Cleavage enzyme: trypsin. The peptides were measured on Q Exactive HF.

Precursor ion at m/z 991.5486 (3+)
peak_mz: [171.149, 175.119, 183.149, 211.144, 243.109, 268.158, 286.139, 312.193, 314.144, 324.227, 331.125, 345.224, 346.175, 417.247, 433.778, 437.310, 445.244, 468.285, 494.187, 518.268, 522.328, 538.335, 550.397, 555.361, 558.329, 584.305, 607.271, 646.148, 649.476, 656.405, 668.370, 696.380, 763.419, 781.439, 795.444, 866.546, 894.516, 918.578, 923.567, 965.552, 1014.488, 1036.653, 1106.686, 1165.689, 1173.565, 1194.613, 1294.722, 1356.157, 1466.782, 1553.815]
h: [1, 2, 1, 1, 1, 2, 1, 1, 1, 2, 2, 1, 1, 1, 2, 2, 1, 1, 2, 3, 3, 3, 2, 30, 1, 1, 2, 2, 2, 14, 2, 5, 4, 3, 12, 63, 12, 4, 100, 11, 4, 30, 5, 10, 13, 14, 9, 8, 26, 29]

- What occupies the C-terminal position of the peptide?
  The residue is arginine (R).

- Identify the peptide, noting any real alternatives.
  ATSPTPIILLVNQASGDEELGPLTPLGLR (99%)

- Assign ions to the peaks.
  [(923.567, "y9"), (866.546, "y8"), (1036.653, "y10"), (555.361, "y5"), (1553.815, "y15"), (1466.782, "y14"), (656.405, "y6"), (894.516, "b9"), (1165.689, "y11"), (1294.722, "y12"), (1106.686, "b11"), (696.380, "y13-H2O^2"), (538.335, "y5-NH3"), (781.439, "b8"), (522.328, "int. PTPII"), (668.370, "b7"), (550.397, "int. PIILL"), (331.125, "int. ASGD"), (433.778, "y8^2"), (437.310, "int. PIIL"), (175.119, "y1"), (324.227, "int. PII"), (312.193, "int. TPI"), (243.109, "int. NQ"), (211.144, "int. PI"), (286.139, "int. TSP"), (183.149, "int. PI-CO"), (345.224, "y3"), (314.144, "int. NQA")]

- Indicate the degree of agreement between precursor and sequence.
  Error +0.3 ppm vs. calculated m/z 991.5483.

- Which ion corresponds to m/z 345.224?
  Ion: y3. m/z: 345.224. Corresponds to the last 3 residues (GLR), charge 1+.

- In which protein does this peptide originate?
  Alpha-glucan water dikinase phosphohistidine-like domain-containing protein (PPAR00522_LOCUS15302, A0A7S0VAE2, Polytomella parva), residues 159 to 187.